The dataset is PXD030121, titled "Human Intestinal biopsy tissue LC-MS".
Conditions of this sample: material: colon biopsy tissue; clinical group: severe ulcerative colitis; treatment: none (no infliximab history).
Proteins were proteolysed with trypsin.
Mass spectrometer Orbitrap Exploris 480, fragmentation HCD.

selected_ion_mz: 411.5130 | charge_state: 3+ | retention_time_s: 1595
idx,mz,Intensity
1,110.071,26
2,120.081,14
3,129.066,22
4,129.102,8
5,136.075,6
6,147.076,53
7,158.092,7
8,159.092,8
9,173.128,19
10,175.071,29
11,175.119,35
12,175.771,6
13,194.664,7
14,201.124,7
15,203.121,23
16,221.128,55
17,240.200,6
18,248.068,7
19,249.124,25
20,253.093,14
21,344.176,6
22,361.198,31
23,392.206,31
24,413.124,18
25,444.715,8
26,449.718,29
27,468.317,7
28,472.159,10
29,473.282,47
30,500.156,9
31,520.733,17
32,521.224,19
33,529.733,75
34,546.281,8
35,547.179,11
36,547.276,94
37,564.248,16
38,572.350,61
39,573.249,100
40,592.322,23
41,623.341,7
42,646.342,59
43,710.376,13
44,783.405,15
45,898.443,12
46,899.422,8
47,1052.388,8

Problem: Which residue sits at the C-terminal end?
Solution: The residue is arginine (R).

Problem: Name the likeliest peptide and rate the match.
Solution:
1) SSC(+57.02)DHVWWR, very high

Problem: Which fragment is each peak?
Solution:
- y1+ +R, 175.119
- y2+ +W, 361.198
- y3+ +W, 547.276
- y4+ +V, 646.342
- y5+ +H, 783.405
- y5++, 392.206
- y6++ +D, 449.718
- y7++ +C(+57.02), 529.733
- y8++ +S, 573.249
- b2+ +SS, 175.071
- y1-NH3+, 158.092
- y7-H2O++, 520.733
- y7-NH3++, 521.224
- y8-H2O++, 564.248
- a2+, 147.076
- int(SC(+57.02)), 248.068
- int(DH), 253.093
- int(C(+57.02)DH), 413.124
- int(SC(+57.02)DH), 500.156
- immonium H, 110.071
- immonium W, 159.092

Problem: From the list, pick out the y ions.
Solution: y1, y2, y3, y4, y5, y6, y7 and y8.

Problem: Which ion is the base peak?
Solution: The ion y8++ gives the peak at m/z 573.249; it corresponds to the last 8 residues (SCDHVWWR), charge 2+.

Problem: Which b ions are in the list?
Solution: b2.

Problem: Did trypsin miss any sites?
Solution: The peptide contains none.